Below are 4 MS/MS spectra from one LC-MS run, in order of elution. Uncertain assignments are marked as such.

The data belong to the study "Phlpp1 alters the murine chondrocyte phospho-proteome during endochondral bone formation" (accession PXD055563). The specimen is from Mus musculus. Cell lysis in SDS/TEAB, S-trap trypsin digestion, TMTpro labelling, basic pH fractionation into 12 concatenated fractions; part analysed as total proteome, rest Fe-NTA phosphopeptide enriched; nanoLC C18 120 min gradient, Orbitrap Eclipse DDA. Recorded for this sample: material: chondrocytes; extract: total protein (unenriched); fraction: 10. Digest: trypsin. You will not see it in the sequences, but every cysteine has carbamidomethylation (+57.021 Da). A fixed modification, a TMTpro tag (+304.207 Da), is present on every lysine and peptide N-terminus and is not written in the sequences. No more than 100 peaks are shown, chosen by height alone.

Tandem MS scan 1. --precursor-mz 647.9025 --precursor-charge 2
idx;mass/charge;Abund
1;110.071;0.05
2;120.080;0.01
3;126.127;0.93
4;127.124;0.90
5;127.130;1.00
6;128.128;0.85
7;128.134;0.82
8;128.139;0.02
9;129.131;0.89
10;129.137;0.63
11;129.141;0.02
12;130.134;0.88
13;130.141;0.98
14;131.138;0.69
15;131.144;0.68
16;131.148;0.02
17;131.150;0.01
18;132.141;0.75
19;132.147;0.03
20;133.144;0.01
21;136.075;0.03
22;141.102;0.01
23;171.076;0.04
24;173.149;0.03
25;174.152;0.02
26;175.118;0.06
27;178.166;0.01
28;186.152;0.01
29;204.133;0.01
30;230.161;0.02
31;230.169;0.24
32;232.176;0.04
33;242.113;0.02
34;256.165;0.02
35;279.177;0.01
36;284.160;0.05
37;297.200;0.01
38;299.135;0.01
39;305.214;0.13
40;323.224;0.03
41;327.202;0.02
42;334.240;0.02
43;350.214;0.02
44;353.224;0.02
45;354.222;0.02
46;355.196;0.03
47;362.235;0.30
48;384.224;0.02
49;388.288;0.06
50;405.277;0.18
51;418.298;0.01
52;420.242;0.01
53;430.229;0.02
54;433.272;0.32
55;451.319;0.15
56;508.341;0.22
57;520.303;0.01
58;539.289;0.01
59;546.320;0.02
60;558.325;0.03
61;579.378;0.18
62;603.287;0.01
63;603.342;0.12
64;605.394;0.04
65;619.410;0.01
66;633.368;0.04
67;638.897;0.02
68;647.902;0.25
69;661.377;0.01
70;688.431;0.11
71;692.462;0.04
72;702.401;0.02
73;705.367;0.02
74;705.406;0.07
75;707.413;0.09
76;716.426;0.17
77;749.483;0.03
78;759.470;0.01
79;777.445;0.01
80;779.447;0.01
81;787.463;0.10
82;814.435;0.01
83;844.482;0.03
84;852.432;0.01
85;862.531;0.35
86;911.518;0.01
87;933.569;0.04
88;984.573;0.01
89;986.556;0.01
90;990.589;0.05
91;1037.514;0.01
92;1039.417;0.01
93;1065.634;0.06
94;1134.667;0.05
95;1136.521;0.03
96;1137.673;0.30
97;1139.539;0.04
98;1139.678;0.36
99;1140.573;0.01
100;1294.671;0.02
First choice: no reliable match

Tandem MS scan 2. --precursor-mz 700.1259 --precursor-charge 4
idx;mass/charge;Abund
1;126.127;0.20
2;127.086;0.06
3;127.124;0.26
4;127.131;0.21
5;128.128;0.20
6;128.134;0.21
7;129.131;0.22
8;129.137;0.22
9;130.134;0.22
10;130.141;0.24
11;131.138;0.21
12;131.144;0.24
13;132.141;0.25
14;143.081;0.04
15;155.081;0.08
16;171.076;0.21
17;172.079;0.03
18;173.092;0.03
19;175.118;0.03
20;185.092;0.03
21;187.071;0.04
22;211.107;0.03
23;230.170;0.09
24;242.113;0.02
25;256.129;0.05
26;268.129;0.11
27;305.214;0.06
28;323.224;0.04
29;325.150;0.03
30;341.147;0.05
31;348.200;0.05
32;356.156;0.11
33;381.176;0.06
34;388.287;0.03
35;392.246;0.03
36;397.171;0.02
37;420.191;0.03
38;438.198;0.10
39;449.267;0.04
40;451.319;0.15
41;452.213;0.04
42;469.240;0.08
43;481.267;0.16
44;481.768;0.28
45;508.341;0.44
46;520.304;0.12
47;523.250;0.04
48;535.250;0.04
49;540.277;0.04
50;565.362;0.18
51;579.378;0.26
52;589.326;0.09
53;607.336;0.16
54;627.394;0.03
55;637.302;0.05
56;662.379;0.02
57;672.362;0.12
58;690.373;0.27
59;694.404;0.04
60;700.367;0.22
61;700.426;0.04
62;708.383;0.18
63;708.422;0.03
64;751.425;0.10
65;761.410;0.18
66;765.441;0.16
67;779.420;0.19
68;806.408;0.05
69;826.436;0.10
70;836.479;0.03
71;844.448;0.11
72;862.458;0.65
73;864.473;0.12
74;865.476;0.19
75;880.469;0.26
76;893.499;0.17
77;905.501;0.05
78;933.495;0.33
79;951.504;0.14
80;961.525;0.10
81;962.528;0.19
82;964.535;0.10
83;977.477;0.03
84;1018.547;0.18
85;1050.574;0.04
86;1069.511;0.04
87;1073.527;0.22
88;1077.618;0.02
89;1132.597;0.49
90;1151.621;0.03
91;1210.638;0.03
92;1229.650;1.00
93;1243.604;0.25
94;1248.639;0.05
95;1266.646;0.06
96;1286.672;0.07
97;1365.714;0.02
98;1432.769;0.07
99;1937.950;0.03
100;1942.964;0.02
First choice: SGASTATAVTDVPSGNLAGAGEAGK
Confidence in the match: high
Taxon: Mus musculus
Labelled peaks:
tag reporter 126.127
tag reporter 127.124
tag reporter 127.131
tag reporter 128.128
tag reporter 128.134
tag reporter 129.131
tag reporter 129.137
tag reporter 130.134
tag reporter 130.141
tag reporter 131.138
tag reporter 131.144
tag reporter 132.141
TA-18 internal 155.081
TA internal 173.092
PS internal 185.092
GE internal 187.071
PSG internal 242.113
cleaved tag 305.214
PSGN internal 356.156
b1 392.246
b2 449.267
y1 451.319
PSGNL internal 469.240
y2 508.341
b3 520.304
PSGNLA internal 540.277
y3 579.378
b4-18 589.326
b4 607.336
b5-18 690.373
b5 708.383
y4 708.422
a6 751.425
b6-18 761.410
y5 765.441
b6 779.420
y6 836.479
b7-18 862.458
b7 880.469
y7 893.499
b8-18 933.495
b8 951.504
y8 964.535
b9 1050.574
y9 1077.618
b10 1151.621
b11-18 1248.639
b11 1266.646
b12 1365.714
y13 1432.769

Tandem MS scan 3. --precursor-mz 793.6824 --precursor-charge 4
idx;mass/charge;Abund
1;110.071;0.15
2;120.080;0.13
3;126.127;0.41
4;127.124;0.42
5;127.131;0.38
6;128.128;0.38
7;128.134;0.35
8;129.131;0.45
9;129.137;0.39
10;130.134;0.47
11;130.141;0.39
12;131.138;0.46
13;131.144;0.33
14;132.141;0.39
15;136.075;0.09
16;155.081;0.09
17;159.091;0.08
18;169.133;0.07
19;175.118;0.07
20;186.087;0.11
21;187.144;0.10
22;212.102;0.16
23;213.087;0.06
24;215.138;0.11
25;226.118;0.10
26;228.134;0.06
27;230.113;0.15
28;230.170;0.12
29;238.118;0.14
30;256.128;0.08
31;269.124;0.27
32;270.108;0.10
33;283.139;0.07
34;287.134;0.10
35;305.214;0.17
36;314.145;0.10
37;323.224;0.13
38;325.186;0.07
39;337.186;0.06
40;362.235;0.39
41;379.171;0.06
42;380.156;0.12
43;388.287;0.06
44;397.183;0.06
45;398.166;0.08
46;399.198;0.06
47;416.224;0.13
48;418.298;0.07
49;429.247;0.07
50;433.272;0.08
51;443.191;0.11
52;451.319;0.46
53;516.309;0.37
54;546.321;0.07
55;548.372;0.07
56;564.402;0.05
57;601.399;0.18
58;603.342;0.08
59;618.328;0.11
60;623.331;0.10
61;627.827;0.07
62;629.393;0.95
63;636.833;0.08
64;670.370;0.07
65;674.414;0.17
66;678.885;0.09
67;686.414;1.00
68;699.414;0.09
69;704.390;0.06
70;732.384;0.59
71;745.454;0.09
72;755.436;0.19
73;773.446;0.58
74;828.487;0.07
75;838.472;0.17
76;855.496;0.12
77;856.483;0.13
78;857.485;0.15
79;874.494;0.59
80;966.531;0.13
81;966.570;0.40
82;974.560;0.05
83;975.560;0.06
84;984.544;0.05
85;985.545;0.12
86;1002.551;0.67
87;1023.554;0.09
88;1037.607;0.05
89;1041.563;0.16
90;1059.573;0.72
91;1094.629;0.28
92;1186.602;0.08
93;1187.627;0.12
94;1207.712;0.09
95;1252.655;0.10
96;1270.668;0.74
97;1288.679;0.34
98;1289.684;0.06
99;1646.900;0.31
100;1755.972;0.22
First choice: GPSGEPGTAGAPGTAGPQGLLGAPGILGLPGSR
Confidence in the match: fairly high
Taxon: Mus musculus
Labelled peaks:
tag reporter 126.127
tag reporter 127.124
tag reporter 127.131
tag reporter 128.128
tag reporter 128.134
tag reporter 129.131
tag reporter 129.137
tag reporter 130.134
tag reporter 130.141
tag reporter 131.138
tag reporter 131.144
tag reporter 132.141
y1 175.118
cleaved tag 305.214
b1 362.235
y4-17 399.198
y4 416.224
b3 546.321
b4 603.342
y7 699.414
a5 704.390
b5 732.384
y19-17(2+) 857.485
y10 966.570
y22-18(2+) 984.544
y11 1037.607
y12 1094.629
b11 1186.602
y13 1207.712

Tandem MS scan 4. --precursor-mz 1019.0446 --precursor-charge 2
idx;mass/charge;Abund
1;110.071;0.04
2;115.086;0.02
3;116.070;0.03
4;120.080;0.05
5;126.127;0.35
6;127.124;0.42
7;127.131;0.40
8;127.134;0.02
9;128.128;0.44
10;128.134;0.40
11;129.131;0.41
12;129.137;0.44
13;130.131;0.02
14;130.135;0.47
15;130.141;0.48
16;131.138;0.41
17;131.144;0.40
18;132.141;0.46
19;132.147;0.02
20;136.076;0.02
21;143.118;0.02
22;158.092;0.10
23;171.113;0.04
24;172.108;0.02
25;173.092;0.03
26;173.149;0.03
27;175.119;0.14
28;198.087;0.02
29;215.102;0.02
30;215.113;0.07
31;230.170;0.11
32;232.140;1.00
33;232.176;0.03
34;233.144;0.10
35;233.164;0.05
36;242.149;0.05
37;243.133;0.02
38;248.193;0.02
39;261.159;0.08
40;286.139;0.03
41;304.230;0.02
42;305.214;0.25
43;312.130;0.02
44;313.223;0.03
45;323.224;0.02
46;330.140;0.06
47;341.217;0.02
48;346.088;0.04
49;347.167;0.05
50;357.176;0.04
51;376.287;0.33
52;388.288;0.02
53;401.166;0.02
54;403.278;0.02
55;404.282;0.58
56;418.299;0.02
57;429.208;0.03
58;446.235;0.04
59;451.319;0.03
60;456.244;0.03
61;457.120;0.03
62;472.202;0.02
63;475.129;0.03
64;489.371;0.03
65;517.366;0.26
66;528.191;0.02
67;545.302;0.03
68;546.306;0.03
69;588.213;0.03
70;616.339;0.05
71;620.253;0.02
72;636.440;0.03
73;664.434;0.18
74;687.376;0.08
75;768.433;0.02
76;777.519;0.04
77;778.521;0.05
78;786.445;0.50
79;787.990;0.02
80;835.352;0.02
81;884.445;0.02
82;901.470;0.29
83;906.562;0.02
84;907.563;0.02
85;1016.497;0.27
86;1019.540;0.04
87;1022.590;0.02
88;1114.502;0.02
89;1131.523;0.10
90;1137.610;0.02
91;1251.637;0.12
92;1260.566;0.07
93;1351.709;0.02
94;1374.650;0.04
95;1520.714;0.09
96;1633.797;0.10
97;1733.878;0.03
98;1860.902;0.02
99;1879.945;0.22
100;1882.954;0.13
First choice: VIFLEDDDVAAVVDGR
Confidence in the match: high
Taxon: Mus musculus
Labelled peaks:
F immonium 120.080
tag reporter 126.127
tag reporter 127.124
tag reporter 127.131
tag reporter 127.134
tag reporter 128.128
tag reporter 128.134
tag reporter 129.131
tag reporter 129.137
tag reporter 130.131
tag reporter 130.135
tag reporter 130.141
tag reporter 131.138
tag reporter 131.144
tag reporter 132.141
tag reporter 132.147
VA-28 internal 143.118
y1-17 158.092
VA internal 171.113
y1 175.119
DV internal 215.102
y2-17 215.113
y2 232.140
y2 13C 233.144
IF-28 internal 233.164
VAA internal 242.149
LE internal 243.133
IF internal 261.159
DVA internal 286.139
cleaved tag 305.214
y3-17 330.140
VAAV internal 341.217
DDD internal 346.088
y3 347.167
DVAA internal 357.176
a1 376.287
DDVA internal 401.166
b1 404.282
y4-17 429.208
y4 446.235
EDDD internal 475.129
a2 489.371
b2 517.366
y5 545.302
y6 616.339
a3 636.440
b3 664.434
y7 687.376
y8-18 768.433
b4 777.519
y8 786.445
y9-17 884.445
y9 901.470
b5 906.562
y10 1016.497
y11-17 1114.502
y11 1131.523
b8 1251.637
y12 1260.566
y14 1520.714
y15 1633.797